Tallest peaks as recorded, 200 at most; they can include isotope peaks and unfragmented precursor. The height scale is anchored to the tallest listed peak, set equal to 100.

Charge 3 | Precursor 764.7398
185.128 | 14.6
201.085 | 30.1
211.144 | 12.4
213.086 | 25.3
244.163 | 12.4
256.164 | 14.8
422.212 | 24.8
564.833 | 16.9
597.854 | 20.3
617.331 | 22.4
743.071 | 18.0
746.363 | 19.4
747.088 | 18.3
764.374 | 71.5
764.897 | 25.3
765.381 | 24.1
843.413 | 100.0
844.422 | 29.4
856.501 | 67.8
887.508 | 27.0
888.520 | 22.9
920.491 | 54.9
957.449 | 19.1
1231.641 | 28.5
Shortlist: {"YPFRPLLIATYNPEEAELR": "fairly confident"}
PTMs: none
Monoisotopic mass: 2291.1950 Da
Intensity explained: 30%
Bond coverage: 4 of 18
Measured neutral mass: 2291.198 Da
Interpreted peaks: y6+ = 746.363, y7+ = 843.413, y7++ = 422.212, y8+ = 957.449, b7+ = 887.508, y7+ M+1 = 844.422

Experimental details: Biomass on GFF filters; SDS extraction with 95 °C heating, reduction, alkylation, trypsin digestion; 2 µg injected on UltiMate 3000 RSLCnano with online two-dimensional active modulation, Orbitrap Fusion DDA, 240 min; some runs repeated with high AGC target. Protein digestion was performed with trypsin. These spectra were measured on Orbitrap Fusion.